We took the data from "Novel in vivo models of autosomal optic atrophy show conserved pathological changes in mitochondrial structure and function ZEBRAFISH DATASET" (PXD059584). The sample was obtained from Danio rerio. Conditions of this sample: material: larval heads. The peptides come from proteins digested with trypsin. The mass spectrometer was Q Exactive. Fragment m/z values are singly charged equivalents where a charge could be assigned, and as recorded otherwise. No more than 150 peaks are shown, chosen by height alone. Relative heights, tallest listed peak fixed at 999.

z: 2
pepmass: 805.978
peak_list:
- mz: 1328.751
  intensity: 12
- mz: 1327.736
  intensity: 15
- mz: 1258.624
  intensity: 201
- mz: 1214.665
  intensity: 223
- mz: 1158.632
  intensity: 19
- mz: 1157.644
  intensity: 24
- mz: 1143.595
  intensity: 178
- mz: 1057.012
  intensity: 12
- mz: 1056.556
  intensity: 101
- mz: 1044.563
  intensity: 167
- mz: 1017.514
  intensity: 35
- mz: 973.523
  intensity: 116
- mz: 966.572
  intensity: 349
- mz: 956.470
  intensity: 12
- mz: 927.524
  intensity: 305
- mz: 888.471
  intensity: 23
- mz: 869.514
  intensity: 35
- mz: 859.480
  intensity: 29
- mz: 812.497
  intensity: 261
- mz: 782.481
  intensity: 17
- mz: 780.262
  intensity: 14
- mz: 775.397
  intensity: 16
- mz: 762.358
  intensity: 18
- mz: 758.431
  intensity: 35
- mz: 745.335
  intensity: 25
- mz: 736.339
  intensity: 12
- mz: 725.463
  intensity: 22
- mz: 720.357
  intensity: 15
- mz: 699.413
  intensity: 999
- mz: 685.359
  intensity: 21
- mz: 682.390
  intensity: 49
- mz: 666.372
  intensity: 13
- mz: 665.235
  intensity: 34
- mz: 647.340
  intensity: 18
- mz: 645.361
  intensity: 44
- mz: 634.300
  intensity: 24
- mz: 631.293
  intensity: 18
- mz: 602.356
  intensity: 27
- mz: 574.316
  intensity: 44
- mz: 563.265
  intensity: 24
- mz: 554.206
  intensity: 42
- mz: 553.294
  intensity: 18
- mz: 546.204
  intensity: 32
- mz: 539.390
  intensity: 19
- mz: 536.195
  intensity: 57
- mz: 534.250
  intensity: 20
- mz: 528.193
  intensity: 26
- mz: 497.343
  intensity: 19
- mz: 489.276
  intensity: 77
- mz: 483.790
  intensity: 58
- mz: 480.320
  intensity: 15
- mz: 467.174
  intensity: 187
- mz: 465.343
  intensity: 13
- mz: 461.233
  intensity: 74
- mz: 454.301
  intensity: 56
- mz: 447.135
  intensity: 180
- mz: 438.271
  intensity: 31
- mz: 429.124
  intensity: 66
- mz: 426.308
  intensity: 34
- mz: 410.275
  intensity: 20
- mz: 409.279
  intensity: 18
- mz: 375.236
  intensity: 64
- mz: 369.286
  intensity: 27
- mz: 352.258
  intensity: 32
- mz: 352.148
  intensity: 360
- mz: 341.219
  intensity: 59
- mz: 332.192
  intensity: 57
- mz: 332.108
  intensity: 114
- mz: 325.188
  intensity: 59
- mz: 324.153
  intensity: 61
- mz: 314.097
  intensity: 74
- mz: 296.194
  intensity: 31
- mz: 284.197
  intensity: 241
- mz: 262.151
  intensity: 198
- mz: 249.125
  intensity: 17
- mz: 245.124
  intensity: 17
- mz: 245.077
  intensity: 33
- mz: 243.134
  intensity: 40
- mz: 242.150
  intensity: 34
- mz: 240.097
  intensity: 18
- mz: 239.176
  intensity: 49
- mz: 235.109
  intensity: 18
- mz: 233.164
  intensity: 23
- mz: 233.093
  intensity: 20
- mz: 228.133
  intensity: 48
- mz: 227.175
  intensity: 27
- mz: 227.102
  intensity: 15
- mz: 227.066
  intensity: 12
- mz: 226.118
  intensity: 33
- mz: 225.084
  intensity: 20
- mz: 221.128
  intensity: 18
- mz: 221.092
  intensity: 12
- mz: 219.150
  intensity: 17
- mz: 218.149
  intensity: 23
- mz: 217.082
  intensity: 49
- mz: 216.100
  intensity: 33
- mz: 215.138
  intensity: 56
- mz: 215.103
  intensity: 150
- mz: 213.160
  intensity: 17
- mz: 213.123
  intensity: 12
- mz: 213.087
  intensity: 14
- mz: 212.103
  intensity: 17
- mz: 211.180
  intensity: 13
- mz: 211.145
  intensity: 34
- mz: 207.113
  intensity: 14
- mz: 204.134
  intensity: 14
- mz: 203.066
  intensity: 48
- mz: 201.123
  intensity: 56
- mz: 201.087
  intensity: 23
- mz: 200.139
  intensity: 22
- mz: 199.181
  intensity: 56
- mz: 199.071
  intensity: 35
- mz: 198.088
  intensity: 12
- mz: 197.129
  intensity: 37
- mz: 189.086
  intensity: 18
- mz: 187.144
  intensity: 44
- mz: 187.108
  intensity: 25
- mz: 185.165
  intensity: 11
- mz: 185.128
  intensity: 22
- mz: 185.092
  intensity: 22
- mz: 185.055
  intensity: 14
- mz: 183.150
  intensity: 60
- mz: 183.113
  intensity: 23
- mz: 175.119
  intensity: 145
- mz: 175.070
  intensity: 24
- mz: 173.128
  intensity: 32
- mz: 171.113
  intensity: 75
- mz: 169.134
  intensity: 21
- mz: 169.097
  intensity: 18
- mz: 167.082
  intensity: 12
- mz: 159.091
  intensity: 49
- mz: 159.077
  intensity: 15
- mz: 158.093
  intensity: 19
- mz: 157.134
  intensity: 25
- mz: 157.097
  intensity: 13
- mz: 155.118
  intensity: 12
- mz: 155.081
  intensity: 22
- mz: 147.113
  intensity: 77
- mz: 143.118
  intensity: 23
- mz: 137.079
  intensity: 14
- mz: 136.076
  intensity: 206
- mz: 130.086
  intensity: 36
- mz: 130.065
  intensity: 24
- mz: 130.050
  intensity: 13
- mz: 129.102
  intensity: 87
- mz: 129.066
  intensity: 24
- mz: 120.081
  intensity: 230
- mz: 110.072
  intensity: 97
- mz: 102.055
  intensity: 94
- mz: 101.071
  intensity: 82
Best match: LGLLGLANTLAIEGQK
P(correct): 99%
PTMs: none
Monoisotopic mass: 1609.9403 Da
Explained intensity: 18%
Bonds covered: 13 of 15
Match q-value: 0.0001
Source protein: Peroxisomal multifunctional enzyme type 2 (hsd17b4, Q8AYH1)
Species: Danio rerio
Observed mass: 1609.941 Da
Order not shown by the fragments: L1-G2, G14-Q15
Fragment annotation:
147.113,y1+
332.192,y3+
461.233,y4+
574.316,y5+
645.361,y6+
758.431,y7+
859.480,y8+
973.523,y9+
1044.563,y10+
1157.644,y11+
1214.665,y12+
1327.736,y13+
171.113,b2+
284.197,b3+
454.301,b5+
129.102,y1-H2O+
130.086,y1-NH3+
143.118,a2+
426.308,a5+
101.071,imm Q
102.055,imm E